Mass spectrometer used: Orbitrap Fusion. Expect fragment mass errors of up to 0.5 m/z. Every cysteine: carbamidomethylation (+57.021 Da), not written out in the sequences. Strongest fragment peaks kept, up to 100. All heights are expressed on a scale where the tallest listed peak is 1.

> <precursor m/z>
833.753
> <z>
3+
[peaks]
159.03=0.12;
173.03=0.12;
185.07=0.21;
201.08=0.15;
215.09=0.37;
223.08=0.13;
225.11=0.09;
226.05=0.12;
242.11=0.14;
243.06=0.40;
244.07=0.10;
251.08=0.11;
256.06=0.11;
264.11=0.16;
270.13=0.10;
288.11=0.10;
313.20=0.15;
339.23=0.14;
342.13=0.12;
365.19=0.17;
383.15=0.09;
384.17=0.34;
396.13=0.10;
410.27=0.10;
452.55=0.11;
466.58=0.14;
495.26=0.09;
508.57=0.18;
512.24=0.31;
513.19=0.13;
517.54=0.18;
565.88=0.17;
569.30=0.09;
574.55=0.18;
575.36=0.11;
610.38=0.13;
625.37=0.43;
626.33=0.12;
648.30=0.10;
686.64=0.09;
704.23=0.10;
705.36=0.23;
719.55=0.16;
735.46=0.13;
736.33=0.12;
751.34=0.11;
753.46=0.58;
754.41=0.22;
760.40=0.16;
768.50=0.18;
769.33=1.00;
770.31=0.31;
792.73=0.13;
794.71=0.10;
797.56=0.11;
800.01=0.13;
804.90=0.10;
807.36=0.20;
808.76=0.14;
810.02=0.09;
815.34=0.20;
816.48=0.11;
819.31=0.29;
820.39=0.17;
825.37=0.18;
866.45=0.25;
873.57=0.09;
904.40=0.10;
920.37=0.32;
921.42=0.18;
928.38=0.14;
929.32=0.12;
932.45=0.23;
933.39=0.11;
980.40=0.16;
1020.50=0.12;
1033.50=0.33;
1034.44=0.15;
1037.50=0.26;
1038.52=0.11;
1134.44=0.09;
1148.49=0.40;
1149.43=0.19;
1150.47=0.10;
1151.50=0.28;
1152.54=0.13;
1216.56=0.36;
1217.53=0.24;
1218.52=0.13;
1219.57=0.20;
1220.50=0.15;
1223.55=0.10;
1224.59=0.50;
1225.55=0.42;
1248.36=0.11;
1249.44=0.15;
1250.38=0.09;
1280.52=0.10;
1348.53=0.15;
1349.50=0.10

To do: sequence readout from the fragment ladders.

The 3+ precursor at m/z 833.753 corresponds to a neutral mass of 2498.237 Da.

With water plus a proton (19.018) as the starting point, the y ladder from the C-terminus reads:
y(n) 185.07: +166.05 = residues left unassigned
y(n) 384.17: +199.10 = a gap that fits A + K/Q (order open)
y(n) 512.24: +128.07 = K/Q
y(n) 625.37: +113.13 = L/I
y(n) 753.46: +128.09 = K/Q
y(n) 866.45: +112.99 = L/I
y(n) 980.40: +113.95 = N
y(n) 1037.50: +57.10 = G
y(n) 1151.50: +114.00 = N
y(n) 1280.52: +129.02 = E
Subtract the last y ion from the whole peptide (MH+): 1218.72 = residues left unassigned

The b ions, taken from the N-terminus, build up from a proton (1.007):
b(n) 264.11: +263.10 = residues left unassigned
b(n) 365.19: +101.08 = T
b(n) 705.36: +340.17 = residues left unassigned
b(n) 819.31: +113.95 = N
b(n) 932.45: +113.14 = L/I
b(n) 1033.50: +101.05 = T
b(n) 1148.49: +114.99 = D
b(n) 1219.57: +71.08 = A
b(n) 1348.53: +128.96 = E

From these steps alone: [263.10 Da]T[340.17 Da]NLTDAENGNL(K/Q)L(K/Q)[199.10 Da][166.05 Da]. L = Leu or Ile.

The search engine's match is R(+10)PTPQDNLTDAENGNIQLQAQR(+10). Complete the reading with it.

Gap 263.10 -> R(+10)P (263.162)
Gap 340.17 -> PQD (340.138)
Gap 199.10 -> AQ (199.096)
Gap 166.05 -> R(+10) (166.109)
Its calculated mass is 2498.238 Da, and the precursor gives 2498.237.

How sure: 0.99
Annotated peaks:
m/z 185.07: y1 +R(+10)
m/z 384.17: y3 +AQ
m/z 512.24: y4 +Q
m/z 625.37: y5 +L
m/z 753.46: y6 +Q
m/z 866.45: y7 +I
m/z 980.40: y8 +N
m/z 1037.50: y9 +G
m/z 1151.50: y10 +N
m/z 1280.52: y11 +E
m/z 264.11: b2 +R(+10)P
m/z 365.19: b3 +T
m/z 705.36: b6 +PQD
m/z 819.31: b7 +N
m/z 410.27: b7^2
m/z 932.45: b8 +L
m/z 1033.50: b9 +T
m/z 1148.49: b10 +D
m/z 1219.57: b11 +A
m/z 610.38: b11^2
m/z 1348.53: b12 +E
m/z 760.40: b14^2 +NG
m/z 495.26: y4-NH3
m/z 1020.50: y9-NH3
m/z 904.40: a8
m/z 313.20: y2 or y5^2
m/z 513.19: y4+i
m/z 626.33: y5+i
m/z 754.41: y6+i
m/z 820.39: b7+i
m/z 933.39: b8+i
m/z 1034.44: b9+i
m/z 1038.52: y9+i
m/z 1149.43: b10+i
m/z 1152.54: y10+i
m/z 1220.50: b11+i
m/z 1349.50: b12+i